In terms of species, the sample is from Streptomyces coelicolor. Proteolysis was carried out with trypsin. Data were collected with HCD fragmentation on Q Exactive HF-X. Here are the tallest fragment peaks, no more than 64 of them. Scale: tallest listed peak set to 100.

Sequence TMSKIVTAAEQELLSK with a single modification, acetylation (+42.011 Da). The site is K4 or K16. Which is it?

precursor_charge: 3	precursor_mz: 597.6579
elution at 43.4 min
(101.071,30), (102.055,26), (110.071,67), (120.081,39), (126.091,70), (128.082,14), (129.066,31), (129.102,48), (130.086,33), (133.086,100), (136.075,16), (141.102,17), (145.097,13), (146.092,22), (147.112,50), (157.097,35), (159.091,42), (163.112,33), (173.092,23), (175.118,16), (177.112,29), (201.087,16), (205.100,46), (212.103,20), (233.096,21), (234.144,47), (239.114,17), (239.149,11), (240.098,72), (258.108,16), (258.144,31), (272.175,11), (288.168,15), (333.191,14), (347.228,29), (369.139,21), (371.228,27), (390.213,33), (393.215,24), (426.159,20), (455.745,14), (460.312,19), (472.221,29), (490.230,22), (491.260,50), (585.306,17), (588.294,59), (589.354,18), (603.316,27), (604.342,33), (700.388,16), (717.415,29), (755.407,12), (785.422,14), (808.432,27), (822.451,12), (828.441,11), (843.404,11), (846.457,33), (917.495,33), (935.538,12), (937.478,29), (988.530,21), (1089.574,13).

So it is K4: TMSK(ac)IVTAAEQELLSK. The ion evidence from y1 at 147.112, y2 at 234.144 and y8 at 917.495 matches a modified K4 and not a modification on K16.

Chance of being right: 0.99
Marked peaks: {"126.09": "Imm-K(ac)-NH3", "147.11": "y1", "129.10": "y1-H2O", "234.14": "y2", "205.10": "a2", "917.50": "y8", "846.46": "y7", "130.09": "y1-NH3", "101.07": "Imm-Q", "472.22": "b4-H2O", "347.23": "y3", "717.42": "y6", "371.23": "SK(ac)I internal", "603.32": "b5", "102.06": "Imm-E", "393.22": "b7-H2O^2", "490.23": "b4", "988.53": "y9", "233.10": "b2", "460.31": "y4", "589.35": "y5", "585.31": "b5-H2O", "700.39": "y6-NH3", "785.42": "b7-H2O", "1089.57": "y10", "828.44": "y7-H2O"}